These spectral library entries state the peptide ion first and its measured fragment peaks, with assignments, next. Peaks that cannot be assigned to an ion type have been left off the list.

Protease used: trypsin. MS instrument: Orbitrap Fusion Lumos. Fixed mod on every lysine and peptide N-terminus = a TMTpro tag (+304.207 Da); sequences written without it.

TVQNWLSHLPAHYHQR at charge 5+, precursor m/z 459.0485
110.071 100 imm(H)
305.213 10 tag ion
338.181 14 int(LSH)
370.682 7 y5++
378.266 6 a1
406.262 43 b1
454.727 14 y7++
505.330 16 b2
511.270 6 y8++
603.299 15 y4
623.315 7 y10++
740.358 5 y5
811.395 3 y6
908.446 37 y7
1021.526 4 y8
Match confidence: 99%

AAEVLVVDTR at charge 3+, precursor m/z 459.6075
175.119 10 y1
276.166 86 y2
305.215 6 tag ion
376.253 26 b1
391.194 12 y3
447.290 24 b2
490.262 27 y4
576.330 100 b3
589.334 34 y5
675.401 67 b4
702.414 15 y6
788.485 13 b5
Match confidence: 99%

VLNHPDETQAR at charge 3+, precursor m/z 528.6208
110.071 56 imm(H)
175.119 36 y1
213.087 5 int(PD)
305.215 17 tag ion
375.729 9 b4-H2O++
376.289 5 a1
399.691 4 y7-H2O++
404.283 30 b1
408.695 19 y7++
475.262 13 y4
517.368 21 b2
586.294 5 y5-H2O
603.416 10 a3
604.304 34 y5
631.410 70 b3
719.330 37 y6
816.383 100 y7
953.443 7 y8
1067.480 4 y9
1180.571 7 y10
Match confidence: 99%

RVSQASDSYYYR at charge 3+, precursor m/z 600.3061
136.075 67 imm(Y)
175.119 43 y1
321.155 35 y2-NH3
338.181 12 y2
388.241 9 b4++
484.215 7 y3-NH3
501.245 16 y3
524.789 74 b7++
543.356 18 b2-NH3
568.303 86 b8++
594.301 15 p-H2O+++
630.390 19 b3-NH3
640.829 18 b9-H2O++
649.838 48 b9++
664.306 17 y4
731.369 35 b10++
751.340 100 y5
758.445 10 b4-NH3
866.365 22 y6
953.403 37 y7
1024.431 40 y8
1048.575 9 b7
1135.461 11 y9-NH3
1135.604 8 b8
1152.487 10 y9
1239.525 38 y10
1298.650 7 b9
1338.598 21 y11
Match confidence: 99%

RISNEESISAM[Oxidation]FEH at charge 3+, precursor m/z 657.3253
156.076 87 y1
267.109 32 y2-H2O
285.119 16 y2
305.214 11 tag ion
432.187 12 y3
517.283 15 b6++
551.795 17 b7-H2O++
560.798 33 b7++
660.856 100 b9++
696.376 73 b10++
769.892 34 b11++
770.396 53 b11++ iso1
873.409 17 y8-CH4SO
Match confidence: 99%